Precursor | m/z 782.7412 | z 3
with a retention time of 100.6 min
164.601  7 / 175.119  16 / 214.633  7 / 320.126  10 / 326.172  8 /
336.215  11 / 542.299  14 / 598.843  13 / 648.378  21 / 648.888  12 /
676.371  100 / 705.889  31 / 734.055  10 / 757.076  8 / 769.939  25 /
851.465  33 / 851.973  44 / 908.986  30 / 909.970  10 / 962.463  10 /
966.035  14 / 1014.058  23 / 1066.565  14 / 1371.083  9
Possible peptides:
1. FGDPLDYKDVIPEADRAGVIR: 99%
Modified residues: none
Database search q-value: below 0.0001
Measured neutral mass: 2345.202 Da
Fragment annotation:
164.601  7 = none / 175.119  16 = y1 / 214.633  7 = none / 320.126  10 = b3 / 326.172  8 = internal DPL /
336.215  11 = y6^2 / 542.299  14 = y10^2 / 598.843  13 = y11^2 / 648.378  21 = y12^2 / 648.888  12 = none /
676.371  100 = y18^3 / 705.889  31 = y13^2 / 734.055  10 = none / 757.076  8 = none / 769.939  25 = y14^2 /
851.465  33 = y15^2 / 851.973  44 = y15^2 isotope / 908.986  30 = y16^2 / 909.970  10 = none / 962.463  10 = none /
966.035  14 = none / 1014.058  23 = y18^2 / 1066.565  14 = y10-17 / 1371.083  9 = none

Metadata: The origin of the sample is Mus musculus. Digestion of the proteins employed trypsin. Spectra were acquired by HCD fragmentation; the instrument was Orbitrap Exploris 480.